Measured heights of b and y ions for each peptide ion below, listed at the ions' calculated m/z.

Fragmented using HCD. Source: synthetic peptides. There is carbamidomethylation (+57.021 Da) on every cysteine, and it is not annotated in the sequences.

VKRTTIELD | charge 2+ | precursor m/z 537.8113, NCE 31
134.045 17 y1
228.171 2 b2
247.129 49 y2
350.229 12 b6++
376.171 4 y3
384.272 4 b3
414.751 67 b7++
471.293 89 b8++
485.319 2 b4
488.277 5 y8++
489.255 1 y4
586.367 6 b5
699.451 32 b6
828.494 100 b7
847.452 9 y7
941.578 6 b8
975.547 3 y8

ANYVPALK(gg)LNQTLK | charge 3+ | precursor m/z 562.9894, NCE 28
147.113 3 y1
186.087 13 b2
260.197 2 y2
349.151 11 b3
361.245 1 y3
448.219 2 b4
479.788 2 y7++
536.330 4 y8++
571.848 2 y9++
603.346 5 y5
620.375 100 y10++
669.909 12 y11++
714.386 1 b12++
716.430 7 y6
751.440 4 y12++
958.568 4 y7
1071.652 2 y8
1142.689 1 y9
1239.742 5 y10

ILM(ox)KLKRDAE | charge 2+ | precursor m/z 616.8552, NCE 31
148.060 7 y1
219.098 3 y2
227.175 30 b2
374.211 17 b3
430.253 10 y7++
450.297 5 b7++
490.226 24 y4
502.306 6 b4
503.771 100 y8++
507.810 26 b8++
543.329 42 b9++
560.313 76 y9++
615.390 12 b5
618.321 43 y5
731.405 47 y6
743.485 4 b6
859.500 48 y7
1006.535 28 y8
1119.619 2 y9